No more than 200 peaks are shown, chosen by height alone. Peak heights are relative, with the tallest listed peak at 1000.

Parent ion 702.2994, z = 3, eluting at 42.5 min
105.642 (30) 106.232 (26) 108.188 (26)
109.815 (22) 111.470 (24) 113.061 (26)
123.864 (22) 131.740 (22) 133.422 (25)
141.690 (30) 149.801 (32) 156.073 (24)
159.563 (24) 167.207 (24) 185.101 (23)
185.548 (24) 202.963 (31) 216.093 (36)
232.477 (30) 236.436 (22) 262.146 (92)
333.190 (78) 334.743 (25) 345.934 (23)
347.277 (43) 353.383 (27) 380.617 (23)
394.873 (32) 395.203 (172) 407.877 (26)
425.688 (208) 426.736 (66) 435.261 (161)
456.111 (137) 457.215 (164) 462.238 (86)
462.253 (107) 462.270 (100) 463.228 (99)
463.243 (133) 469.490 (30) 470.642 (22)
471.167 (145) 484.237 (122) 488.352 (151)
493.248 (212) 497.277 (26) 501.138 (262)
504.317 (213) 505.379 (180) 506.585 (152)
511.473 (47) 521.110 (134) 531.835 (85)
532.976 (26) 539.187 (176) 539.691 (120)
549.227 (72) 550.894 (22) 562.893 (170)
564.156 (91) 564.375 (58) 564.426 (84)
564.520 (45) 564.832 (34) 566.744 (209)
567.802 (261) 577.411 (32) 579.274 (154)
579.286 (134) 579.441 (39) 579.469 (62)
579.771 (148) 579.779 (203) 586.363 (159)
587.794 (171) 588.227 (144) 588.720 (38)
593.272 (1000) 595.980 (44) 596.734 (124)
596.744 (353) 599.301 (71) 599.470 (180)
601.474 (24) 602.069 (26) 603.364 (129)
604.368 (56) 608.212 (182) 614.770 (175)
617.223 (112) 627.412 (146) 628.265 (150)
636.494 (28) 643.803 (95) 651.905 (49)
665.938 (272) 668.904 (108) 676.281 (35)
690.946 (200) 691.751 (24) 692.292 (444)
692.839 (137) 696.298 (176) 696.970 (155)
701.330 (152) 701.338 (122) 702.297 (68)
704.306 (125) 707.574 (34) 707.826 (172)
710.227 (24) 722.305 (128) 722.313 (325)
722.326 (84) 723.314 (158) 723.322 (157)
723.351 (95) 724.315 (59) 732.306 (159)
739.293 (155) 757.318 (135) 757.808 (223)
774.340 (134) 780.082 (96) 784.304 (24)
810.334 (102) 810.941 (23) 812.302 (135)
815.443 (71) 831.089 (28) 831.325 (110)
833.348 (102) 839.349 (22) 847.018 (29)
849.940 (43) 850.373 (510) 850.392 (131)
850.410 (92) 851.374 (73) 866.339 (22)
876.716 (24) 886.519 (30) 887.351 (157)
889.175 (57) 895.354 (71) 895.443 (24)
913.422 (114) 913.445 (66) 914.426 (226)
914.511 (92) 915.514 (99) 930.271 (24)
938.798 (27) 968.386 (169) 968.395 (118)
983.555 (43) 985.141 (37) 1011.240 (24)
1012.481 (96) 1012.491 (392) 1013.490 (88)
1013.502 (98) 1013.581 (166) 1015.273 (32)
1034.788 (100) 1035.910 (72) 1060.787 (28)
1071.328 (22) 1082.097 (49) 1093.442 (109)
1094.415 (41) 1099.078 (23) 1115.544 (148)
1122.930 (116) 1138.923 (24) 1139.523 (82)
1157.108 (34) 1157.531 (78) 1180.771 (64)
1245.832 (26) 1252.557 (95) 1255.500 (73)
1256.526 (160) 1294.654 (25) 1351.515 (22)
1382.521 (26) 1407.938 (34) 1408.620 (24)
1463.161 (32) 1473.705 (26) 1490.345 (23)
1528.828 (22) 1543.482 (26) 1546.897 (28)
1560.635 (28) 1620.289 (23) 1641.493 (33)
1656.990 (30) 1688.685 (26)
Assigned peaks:
| m/z | ion |
|---|---|
| 262.146 | y2 |
| 333.190 | y3 |
| 462.238 | y4 |
| 593.272 | y5 |
| 722.313 | y6 |
| 850.373 | y7 |
| 425.688 | y7++ |
| 596.734 | y9++ |
| 913.422 | b8 |
| 457.215 | b8++ |
| 1012.491 | b9 |
| 1255.500 | b10 |
| 628.265 | b10++ |
| 692.292 | b11++ |
| 704.306 | y6-H2O |
| 833.348 | y7-NH3 |
| 588.227 | y9-NH3++ |
| 603.364 | b6-H3PO4 |
| 815.443 | b8-H3PO4 |
| 914.511 | b9-H3PO4 |
| 1157.531 | b10-H3PO4 |
| 579.274 | b10-H3PO4++ |
| 707.826 | b12-H3PO4++ |
| 696.298 | prec-H2O+++ |
| 702.297 | prec+++ |
| 471.167 | int(VY(+79.97)Q) |
| 501.138 | int(Y(+79.97)QE) |
| 604.368 | b6-H3PO4 isotope |
| 723.314 | y6 isotope |
| 723.322 | y6 isotope |
| 724.315 | y6 2nd isotope |
| 851.374 | y7 isotope |
| 915.514 | b9-H3PO4 isotope |
| 1013.490 | b9 isotope |
| 1013.502 | b9 isotope |
Shortlist:
1) GILHLS(+79.97)PDVY(+79.97)QEMEASR (prob. 0.99)
Molecular formula: C84H135N23O34P2S
Monoisotopic mass: 2103.8738 Da
Precursor error: +1.2 ppm
Bond coverage: 8 of 16
From protein: Double-stranded RNA-binding protein Staufen homolog 2 (STAU2, Q9NUL3)
Location: 411-427
Taxon: Homo sapiens
Measured neutral mass: 2103.876 Da

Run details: Sample source (organism): Homo sapiens. The sample: strain: HEK293T; material: cell lysate; extract: TiO2 phosphopeptide enrichment. The protease here was trypsin.